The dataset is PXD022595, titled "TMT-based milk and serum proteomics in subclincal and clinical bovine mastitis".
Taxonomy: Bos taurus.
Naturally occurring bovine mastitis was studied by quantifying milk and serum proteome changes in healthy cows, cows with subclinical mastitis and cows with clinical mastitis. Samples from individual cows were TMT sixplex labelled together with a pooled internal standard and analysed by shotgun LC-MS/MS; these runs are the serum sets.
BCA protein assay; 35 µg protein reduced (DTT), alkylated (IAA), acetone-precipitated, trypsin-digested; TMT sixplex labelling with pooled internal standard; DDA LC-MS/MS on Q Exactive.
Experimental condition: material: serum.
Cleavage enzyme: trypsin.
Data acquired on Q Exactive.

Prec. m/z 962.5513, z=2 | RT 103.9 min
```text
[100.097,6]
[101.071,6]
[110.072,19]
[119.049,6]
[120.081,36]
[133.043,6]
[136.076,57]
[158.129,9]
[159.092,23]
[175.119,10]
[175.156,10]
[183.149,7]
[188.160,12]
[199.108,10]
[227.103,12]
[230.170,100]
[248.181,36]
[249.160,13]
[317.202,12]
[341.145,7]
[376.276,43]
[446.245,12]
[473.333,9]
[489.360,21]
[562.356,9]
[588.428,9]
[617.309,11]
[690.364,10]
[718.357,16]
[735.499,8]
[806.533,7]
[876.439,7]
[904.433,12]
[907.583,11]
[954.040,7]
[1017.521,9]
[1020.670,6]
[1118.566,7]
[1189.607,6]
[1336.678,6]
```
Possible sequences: {"[TMT6plex]-SQ[Deamidated]GNTWLTAFVLK[TMT6plex]": "80%", "[TMT6plex]-SQGN[Deamidated]TWLTAFVLK[TMT6plex]": "20%"}
The fragments leave the site open.
Protein: Pregnancy zone protein (LOC506828, F1MJK3) | Species: Bos taurus | Measured neutral mass: 1923.088 Da
Annotation for the first candidate:
```text
[100.097,6] "unassigned"
[101.071,6] "unassigned"
[110.072,19] "unassigned"
[119.049,6] "unassigned"
[120.081,36] "imm. F"
[133.043,6] "unassigned"
[136.076,57] "unassigned"
[158.129,9] "unassigned"
[159.092,23] "imm. W"
[175.119,10] "unassigned"
[175.156,10] "unassigned"
[183.149,7] "unassigned"
[188.160,12] "unassigned"
[199.108,10] "unassigned"
[227.103,12] "unassigned"
[230.170,100] "tag ion"
[248.181,36] "unassigned"
[249.160,13] "unassigned"
[317.202,12] "b1"
[341.145,7] "unassigned"
[376.276,43] "y1"
[446.245,12] "b2"
[473.333,9] "unassigned"
[489.360,21] "y2"
[562.356,9] "unassigned"
[588.428,9] "y3"
[617.309,11] "b4"
[690.364,10] "a5"
[718.357,16] "b5"
[735.499,8] "y4"
[806.533,7] "y5"
[876.439,7] "a6"
[904.433,12] "b6"
[907.583,11] "y6"
[954.040,7] "precursor-NH3 2+"
[1017.521,9] "b7"
[1020.670,6] "y7"
[1118.566,7] "b8"
[1189.607,6] "b9"
[1336.678,6] "b10"
```